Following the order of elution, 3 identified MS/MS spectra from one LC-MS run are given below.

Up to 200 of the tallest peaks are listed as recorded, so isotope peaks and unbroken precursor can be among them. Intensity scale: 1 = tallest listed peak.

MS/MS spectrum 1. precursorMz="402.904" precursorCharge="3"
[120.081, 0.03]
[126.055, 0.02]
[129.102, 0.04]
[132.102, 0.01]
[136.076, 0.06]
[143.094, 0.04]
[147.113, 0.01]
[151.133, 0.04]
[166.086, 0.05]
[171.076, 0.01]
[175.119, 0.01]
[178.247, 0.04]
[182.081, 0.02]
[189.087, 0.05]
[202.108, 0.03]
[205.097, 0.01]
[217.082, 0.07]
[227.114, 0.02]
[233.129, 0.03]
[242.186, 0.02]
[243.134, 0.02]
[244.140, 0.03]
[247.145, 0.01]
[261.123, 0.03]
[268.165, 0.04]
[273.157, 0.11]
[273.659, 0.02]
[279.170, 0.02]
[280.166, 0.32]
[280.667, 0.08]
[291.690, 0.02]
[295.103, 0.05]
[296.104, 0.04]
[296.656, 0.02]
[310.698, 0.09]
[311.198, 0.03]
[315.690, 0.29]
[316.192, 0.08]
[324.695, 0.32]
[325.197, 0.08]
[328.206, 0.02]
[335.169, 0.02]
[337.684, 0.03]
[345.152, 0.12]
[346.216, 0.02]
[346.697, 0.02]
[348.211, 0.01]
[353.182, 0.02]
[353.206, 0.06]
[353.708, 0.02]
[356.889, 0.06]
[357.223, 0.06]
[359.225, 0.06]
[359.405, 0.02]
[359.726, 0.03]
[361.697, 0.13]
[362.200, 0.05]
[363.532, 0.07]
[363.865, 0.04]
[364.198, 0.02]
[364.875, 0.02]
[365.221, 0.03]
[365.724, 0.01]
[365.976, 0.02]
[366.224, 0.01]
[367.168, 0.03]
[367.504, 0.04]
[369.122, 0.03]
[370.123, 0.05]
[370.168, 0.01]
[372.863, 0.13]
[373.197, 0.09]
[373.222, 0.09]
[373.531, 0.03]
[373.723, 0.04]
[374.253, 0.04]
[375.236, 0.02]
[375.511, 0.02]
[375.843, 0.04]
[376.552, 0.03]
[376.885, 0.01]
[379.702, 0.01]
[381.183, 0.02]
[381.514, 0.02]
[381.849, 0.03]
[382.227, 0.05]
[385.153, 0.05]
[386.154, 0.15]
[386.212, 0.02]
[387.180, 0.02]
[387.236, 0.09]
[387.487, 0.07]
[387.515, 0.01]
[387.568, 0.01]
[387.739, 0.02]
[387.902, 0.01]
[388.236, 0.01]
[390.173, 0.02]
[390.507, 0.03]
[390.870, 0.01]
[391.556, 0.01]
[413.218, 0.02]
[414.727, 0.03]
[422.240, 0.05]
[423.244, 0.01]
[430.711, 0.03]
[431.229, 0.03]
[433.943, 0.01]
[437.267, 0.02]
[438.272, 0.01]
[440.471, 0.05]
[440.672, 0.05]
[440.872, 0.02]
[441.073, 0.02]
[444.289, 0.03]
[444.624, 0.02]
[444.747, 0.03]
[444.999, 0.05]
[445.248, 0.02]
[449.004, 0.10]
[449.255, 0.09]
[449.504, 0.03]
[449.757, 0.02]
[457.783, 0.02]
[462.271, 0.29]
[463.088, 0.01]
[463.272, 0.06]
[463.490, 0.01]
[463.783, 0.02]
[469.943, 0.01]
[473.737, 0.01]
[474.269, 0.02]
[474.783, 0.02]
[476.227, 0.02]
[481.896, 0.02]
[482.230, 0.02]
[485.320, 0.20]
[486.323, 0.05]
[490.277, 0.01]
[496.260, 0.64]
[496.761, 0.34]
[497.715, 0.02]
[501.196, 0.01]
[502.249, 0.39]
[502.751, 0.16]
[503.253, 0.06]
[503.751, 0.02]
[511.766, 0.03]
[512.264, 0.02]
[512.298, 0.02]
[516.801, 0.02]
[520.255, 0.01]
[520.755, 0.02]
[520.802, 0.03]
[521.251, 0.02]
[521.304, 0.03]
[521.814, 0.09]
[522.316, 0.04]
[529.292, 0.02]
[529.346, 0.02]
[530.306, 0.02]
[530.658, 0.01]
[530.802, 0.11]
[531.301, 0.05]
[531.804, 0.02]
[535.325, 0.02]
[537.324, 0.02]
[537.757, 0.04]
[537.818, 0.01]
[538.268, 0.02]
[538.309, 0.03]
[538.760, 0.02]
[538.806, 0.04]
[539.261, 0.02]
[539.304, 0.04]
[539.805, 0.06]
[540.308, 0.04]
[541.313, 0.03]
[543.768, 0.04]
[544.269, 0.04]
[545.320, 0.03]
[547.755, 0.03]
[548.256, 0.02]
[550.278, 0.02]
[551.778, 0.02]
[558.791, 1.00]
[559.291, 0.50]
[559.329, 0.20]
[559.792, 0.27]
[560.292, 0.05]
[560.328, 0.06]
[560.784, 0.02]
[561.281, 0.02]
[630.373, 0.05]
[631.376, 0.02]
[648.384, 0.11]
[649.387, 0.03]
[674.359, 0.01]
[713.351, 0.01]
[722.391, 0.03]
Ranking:
- SRLKYPPFAK	near certain, 99%
Assignments:
  147.113 y1
  365.221 y3
  462.271 y4
  559.329 y5
  280.166 y5(2+)
  722.391 y6
  361.697 y6(2+)
  244.140 b2
  485.320 b4
  648.384 b5
  324.695 b5(2+)
  373.222 b6(2+)
  530.802 b9(2+)
  129.102 y1-18
  353.182 y6-17(2+)
  227.114 b2-17
  630.373 b5-18
  315.690 b5-18(2+)
  413.218 PPFA internal
  120.081 immonium F
  136.076 immonium Y
  280.667 y5(2+) M+1
  316.192 b5-18(2+) M+1
  325.197 b5(2+) M+1
  362.200 y6(2+) M+1
  366.224 y3 M+1
  373.723 b6(2+) M+1
  463.272 y4 M+1
  486.323 b4 M+1
  531.301 b9(2+) M+1
  531.804 b9(2+) M+2
  560.328 y5 M+1
  631.376 b5-18 M+1
  649.387 b5 M+1

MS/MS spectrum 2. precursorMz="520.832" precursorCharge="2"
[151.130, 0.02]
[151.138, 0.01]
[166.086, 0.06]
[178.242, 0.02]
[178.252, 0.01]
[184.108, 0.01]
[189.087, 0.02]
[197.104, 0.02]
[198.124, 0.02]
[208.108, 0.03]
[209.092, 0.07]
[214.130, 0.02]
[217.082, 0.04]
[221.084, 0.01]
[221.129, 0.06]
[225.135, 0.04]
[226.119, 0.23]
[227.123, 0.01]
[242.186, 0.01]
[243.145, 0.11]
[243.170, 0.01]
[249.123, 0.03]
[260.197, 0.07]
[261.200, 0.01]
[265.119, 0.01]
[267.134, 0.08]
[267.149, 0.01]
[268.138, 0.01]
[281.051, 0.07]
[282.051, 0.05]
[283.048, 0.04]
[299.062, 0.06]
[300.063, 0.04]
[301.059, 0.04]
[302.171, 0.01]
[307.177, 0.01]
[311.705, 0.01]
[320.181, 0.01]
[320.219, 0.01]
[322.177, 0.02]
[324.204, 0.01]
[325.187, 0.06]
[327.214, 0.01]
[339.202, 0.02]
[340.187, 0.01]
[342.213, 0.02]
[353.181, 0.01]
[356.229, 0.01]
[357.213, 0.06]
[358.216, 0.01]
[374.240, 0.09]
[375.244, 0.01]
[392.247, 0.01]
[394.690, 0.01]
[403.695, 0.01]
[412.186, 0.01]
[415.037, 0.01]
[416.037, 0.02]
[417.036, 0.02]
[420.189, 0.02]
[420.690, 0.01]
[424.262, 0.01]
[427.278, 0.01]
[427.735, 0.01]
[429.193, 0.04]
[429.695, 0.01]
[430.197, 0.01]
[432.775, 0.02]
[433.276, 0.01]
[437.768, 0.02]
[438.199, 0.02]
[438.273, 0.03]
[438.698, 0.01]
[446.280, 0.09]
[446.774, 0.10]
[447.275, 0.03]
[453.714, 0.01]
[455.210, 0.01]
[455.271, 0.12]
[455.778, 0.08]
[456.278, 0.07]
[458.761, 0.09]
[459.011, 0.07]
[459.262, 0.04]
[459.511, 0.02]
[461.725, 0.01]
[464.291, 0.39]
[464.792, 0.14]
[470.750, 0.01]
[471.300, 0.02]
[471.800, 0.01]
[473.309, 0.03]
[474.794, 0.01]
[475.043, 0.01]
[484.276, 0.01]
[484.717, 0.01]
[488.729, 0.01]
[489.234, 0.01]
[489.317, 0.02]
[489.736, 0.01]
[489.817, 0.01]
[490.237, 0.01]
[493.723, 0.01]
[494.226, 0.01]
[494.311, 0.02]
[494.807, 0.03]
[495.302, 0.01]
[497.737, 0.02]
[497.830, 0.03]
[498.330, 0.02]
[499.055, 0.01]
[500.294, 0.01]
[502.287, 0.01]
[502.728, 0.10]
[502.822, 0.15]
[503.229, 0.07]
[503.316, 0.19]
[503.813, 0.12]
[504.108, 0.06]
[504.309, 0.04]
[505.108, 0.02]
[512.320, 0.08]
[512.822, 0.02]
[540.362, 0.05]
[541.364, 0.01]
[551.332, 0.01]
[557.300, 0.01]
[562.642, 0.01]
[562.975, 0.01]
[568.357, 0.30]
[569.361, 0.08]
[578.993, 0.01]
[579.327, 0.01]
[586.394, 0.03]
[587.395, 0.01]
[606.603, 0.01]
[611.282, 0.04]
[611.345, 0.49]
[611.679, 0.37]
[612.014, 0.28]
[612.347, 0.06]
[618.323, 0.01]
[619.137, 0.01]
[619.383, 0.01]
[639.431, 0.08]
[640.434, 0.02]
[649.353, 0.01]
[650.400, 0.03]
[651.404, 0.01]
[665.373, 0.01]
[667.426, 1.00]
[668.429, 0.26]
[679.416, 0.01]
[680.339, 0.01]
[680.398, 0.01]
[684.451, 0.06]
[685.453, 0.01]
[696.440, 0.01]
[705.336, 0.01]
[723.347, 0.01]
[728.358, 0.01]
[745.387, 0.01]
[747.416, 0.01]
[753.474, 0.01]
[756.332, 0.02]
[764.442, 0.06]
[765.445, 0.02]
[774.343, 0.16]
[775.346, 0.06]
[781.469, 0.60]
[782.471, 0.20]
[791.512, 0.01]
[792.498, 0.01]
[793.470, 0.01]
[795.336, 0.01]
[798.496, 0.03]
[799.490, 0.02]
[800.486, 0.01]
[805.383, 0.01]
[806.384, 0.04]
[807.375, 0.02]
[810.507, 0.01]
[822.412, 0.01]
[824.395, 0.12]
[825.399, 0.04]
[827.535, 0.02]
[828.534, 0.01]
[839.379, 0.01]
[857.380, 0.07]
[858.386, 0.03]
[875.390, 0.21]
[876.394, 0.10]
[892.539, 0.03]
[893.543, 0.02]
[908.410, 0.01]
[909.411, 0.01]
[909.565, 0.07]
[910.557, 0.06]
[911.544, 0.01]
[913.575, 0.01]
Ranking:
- GRLQLVNKL	near certain, 99%
Assignments:
  260.197 y2
  374.240 y3
  473.309 y4
  586.394 y5
  827.535 y7
  214.130 b2
  327.214 b3
  455.271 b4
  568.357 b5
  667.426 b6
  781.469 b7
  909.565 b8
  242.186 y2-18
  243.170 y2-17
  356.229 y3-18
  357.213 y3-17
  810.507 y7-17
  197.104 b2-17
  551.332 b5-17
  650.400 b6-17
  764.442 b7-17
  892.539 b8-17
  446.280 b8-18(2+)
  446.774 b8-17(2+)
  427.278 a4
  540.362 a5
  639.431 a6
  753.474 a7
  512.320 precursor-17(2+)
  342.213 VNK internal
  261.200 y2 M+1
  358.216 y3-17 M+1
  375.244 y3 M+1
  447.275 b8-17(2+) M+1
  456.278 b4 M+1
  512.822 precursor-17(2+) M+1
  541.364 a5 M+1
  569.361 b5 M+1
  587.395 y5 M+1
  640.434 a6 M+1
  651.404 b6-17 M+1
  668.429 b6 M+1
  765.445 b7-17 M+1
  782.471 b7 M+1
  828.534 y7 M+1
  893.543 b8-17 M+1
Looks chimeric with: SETGHVYTF [z=2] - y1 166.086, b2 217.082, y2 267.134, y3 430.197, b6 611.282, y6 723.347, b7 774.343, y7 824.395, b8 875.390

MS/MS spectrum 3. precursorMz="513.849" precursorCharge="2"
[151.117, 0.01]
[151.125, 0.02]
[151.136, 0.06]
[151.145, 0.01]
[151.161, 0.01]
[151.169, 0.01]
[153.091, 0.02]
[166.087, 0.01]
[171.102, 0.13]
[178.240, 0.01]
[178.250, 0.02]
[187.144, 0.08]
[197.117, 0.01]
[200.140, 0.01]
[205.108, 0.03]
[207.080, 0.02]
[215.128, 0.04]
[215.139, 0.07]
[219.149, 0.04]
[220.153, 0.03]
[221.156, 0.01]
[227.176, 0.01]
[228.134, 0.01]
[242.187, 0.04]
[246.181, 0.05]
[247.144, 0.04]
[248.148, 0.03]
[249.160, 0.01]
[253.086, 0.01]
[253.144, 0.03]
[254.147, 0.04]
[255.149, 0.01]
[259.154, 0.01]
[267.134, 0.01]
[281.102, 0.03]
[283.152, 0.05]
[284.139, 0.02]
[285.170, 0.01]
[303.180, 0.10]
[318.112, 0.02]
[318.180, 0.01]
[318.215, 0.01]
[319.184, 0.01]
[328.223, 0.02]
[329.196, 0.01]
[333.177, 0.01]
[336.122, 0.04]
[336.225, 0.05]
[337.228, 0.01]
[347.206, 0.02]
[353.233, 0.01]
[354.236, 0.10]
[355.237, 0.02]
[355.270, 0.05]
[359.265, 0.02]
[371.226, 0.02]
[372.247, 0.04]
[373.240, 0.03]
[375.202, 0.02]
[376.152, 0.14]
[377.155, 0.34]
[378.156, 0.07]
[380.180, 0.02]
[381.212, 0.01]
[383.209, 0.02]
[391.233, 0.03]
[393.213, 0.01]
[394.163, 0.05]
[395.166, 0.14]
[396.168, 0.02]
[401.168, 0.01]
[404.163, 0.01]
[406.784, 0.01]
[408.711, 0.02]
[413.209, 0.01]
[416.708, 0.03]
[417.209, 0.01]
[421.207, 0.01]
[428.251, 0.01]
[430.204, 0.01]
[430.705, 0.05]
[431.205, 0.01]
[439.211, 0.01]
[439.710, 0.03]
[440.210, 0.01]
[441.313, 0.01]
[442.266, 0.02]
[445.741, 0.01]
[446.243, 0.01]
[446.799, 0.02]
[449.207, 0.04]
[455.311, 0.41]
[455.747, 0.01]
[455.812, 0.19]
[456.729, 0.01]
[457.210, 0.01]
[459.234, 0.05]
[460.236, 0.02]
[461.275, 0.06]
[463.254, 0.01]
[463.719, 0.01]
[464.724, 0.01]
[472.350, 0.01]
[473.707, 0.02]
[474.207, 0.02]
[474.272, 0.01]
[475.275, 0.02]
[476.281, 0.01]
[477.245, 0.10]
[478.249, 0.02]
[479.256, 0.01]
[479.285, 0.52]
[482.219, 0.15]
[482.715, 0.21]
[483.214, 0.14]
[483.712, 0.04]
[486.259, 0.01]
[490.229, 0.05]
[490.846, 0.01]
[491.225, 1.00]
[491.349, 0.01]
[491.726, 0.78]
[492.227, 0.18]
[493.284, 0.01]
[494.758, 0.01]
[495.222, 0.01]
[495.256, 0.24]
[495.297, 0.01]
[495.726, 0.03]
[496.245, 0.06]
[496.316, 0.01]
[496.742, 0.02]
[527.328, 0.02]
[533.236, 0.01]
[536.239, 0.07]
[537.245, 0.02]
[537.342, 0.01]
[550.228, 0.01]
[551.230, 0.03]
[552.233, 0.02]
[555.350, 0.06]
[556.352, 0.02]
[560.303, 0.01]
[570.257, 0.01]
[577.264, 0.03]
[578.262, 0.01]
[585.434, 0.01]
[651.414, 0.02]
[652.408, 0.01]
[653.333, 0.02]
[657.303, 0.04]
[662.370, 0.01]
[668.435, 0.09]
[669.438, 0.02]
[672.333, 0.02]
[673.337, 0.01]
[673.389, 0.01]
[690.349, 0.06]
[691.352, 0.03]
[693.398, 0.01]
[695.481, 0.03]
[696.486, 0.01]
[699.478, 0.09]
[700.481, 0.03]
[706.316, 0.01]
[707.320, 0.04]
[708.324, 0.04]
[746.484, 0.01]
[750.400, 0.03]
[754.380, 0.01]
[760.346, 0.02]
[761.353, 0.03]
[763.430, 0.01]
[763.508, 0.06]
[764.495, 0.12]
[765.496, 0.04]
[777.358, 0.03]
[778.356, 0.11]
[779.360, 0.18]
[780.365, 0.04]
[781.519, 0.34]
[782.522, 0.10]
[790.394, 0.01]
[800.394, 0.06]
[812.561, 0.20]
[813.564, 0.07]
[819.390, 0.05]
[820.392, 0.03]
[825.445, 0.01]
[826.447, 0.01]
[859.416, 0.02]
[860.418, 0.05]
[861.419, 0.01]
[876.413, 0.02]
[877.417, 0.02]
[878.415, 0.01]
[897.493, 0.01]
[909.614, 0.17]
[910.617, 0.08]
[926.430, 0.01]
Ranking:
- TLINLLLKV	near certain, 99%
Assignments:
  246.181 y2
  359.265 y3
  472.350 y4
  585.434 y5
  699.478 y6
  812.561 y7
  406.784 y7(2+)
  215.139 b2
  328.223 b3
  442.266 b4
  555.350 b5
  668.435 b6
  781.519 b7
  909.614 b8
  455.311 b8(2+)
  537.342 b5-18
  651.414 b6-17
  763.508 b7-18
  764.495 b7-17
  446.799 b8-17(2+)
  187.144 a2
  355.270 LLK internal
  455.812 b8(2+) M+1
  556.352 b5 M+1
  669.438 b6 M+1
  700.481 y6 M+1
  765.496 b7-17 M+1
  782.522 b7 M+1
  813.564 y7 M+1
  910.617 b8 M+1

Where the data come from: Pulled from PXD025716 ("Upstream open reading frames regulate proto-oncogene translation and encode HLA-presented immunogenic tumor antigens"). Organism(s): Homo sapiens. The sample: material: CD34-enriched hematopoietic progenitor cells from mobilized blood; clinical group: benign (no hematological malignancy); extract: HLA class I peptides (W6/32 immunoaffinity); method: nano-LC-MS/MS, Orbitrap Fusion Lumos, CID, positive. Prep note: protease digestion skipped. The peptide ions were fragmented by CID.